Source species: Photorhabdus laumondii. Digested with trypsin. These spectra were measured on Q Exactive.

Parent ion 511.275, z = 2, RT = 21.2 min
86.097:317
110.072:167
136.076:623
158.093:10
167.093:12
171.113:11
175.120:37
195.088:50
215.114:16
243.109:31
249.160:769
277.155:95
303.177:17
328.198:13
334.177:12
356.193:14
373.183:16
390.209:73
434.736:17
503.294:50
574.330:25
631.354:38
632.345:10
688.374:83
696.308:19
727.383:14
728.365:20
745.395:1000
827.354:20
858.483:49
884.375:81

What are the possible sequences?
1. YIGGGAISAGR: secure

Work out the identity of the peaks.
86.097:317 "immonium L/I"
110.072:167 "?"
136.076:623 "immonium Y"
158.093:10 "y1-NH3"
167.093:12 "?"
171.113:11 "internal IG"
175.120:37 "y1"
195.088:50 "?"
215.114:16 "y2-NH3"
243.109:31 "internal GGGA"
249.160:769 "a2"
277.155:95 "b2"
303.177:17 "y3"
328.198:13 "?"
334.177:12 "b3"
356.193:14 "?"
373.183:16 "b4-H2O"
390.209:73 "y4"
434.736:17 "?"
503.294:50 "y5"
574.330:25 "y6"
631.354:38 "y7"
632.345:10 "b7"
688.374:83 "y8"
696.308:19 "?"
727.383:14 "y9-H2O"
728.365:20 "y9-NH3"
745.395:1000 "y9"
827.354:20 "?"
858.483:49 "y10"
884.375:81 "?"

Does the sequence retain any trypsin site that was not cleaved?
None were missed.

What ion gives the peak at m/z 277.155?
The ion at m/z 277.155 is b2, corresponding to the first 2 residues (YI), charge 1+.

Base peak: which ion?
The ion at m/z 745.395 is y9, corresponding to the last 9 residues (GGGAISAGR), charge 1+.